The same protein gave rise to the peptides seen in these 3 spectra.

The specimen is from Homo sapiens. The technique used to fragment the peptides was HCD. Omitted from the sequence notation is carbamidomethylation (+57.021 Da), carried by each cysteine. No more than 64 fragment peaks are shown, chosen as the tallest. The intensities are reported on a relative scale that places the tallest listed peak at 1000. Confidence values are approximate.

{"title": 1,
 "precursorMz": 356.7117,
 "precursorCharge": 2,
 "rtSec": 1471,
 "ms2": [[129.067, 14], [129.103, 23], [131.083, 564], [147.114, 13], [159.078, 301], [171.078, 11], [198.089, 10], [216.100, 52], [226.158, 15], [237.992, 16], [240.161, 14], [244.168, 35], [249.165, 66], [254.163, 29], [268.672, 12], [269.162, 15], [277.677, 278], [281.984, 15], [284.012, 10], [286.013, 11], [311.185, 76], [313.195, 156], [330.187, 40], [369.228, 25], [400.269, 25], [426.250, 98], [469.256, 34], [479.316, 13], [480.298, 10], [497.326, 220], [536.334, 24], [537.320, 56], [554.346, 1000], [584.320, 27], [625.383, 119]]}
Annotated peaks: 554.346 [y_5], 131.083 [a_2], 159.078 [b_2], 277.677 [y_5++], 497.326 [y_4], 313.195 [y_6++], 625.383 [y_6], 311.185 [int GPR], 249.165 [y_4++], 537.320 [y_5-NH3], 216.100 [b_3], 244.168 [y_2], 469.256 [b_5], 254.163 [int PR], 400.269 [y_3], 129.103 [y_1-H2O], 226.158 [y_2-H2O], 269.162 [y_5-NH3++], 129.067 [int AG], 479.316 [y_4-H2O], 147.114 [y_1], 480.298 [y_4-NH3], 198.089 [b_3-H2O]
Best candidate: SAGPRPK (prob. 99%)

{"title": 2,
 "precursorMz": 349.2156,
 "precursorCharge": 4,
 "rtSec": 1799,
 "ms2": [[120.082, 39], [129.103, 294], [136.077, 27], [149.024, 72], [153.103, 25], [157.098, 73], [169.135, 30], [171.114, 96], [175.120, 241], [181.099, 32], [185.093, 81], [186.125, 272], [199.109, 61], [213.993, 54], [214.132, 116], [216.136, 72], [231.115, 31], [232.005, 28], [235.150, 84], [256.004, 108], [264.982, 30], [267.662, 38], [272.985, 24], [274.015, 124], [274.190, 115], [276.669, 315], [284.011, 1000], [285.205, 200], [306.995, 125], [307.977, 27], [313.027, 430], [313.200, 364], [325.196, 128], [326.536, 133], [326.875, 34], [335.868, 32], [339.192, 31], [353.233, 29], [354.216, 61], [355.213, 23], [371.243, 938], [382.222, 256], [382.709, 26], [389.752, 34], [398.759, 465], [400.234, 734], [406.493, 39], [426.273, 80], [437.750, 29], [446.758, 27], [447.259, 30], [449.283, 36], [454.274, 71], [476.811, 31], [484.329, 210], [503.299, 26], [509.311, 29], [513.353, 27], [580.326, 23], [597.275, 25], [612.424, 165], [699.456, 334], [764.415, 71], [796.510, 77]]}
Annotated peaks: 371.243 [y_3], 400.234 [b_4], 398.759 [y_7++], 313.200 [b_3], 699.456 [y_6], 129.103 [int GV-CO], 186.125 [y_3++], 382.222 [b_4-H2O], 175.120 [y_1], 484.329 [y_4], 285.205 [a_3], 612.424 [y_5], 214.132 [b_2], 274.190 [y_2], 171.114 [int PT-CO], 185.093 [int SP], 426.273 [int PSKI], 796.510 [y_7], 157.098 [int GV], 216.136 [int SK], 764.415 [b_8-H2O], 199.109 [int PT], 354.216 [y_3-NH3], 449.283 [y_8++], 389.752 [y_7-H2O++], 181.099 [int PT-H2O], 339.192 [b_7-H2O++], 447.259 [b_9-H2O++ iso1], 353.233 [y_3-H2O], 446.758 [b_9-H2O++], 382.709 [b_8-H2O++], 503.299 [b_10-H2O++], 580.326 [b_6-H2O]
Best candidate: RGVSPTPSKIPVR (prob. 99%)

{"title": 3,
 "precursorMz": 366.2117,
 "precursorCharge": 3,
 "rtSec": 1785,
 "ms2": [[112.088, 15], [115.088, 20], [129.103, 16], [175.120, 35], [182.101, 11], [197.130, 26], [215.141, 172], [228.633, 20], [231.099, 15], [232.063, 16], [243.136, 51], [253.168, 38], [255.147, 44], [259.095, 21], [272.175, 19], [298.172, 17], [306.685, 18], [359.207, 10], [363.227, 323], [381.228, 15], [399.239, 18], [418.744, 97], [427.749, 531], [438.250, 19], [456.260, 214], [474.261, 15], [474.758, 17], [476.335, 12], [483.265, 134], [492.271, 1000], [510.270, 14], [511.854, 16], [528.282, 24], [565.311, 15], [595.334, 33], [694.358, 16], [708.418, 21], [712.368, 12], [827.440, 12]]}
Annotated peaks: 492.271 [y_8++], 427.749 [y_7++], 363.227 [y_6++], 456.260 [y_4], 215.141 [a_2], 483.265 [y_8-H2O++], 418.744 [y_7-H2O++], 243.136 [b_2], 255.147 [y_2-NH3], 175.120 [y_1], 595.334 [y_5-NH3], 528.282 [int EELR], 708.418 [y_6-NH3], 259.095 [int EE], 228.633 [y_4++], 272.175 [y_2], 438.250 [y_4-H2O], 399.239 [int ELR], 306.685 [y_5++], 298.172 [y_5-NH3++], 381.228 [int ELR-H2O], 112.088 [Imm-R-NH3], 231.099 [int EE-CO], 359.207 [y_3]
Best candidate: LEELRPSPR (prob. 99%)

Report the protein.
Tastin (TROAP, Q12815).

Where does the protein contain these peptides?
RGVSPTPSKIPVR (13-25), SAGPRPK (65-71), LEELRPSPR (92-100).

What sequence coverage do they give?
They account for 29 of the protein's 778 residues (4%).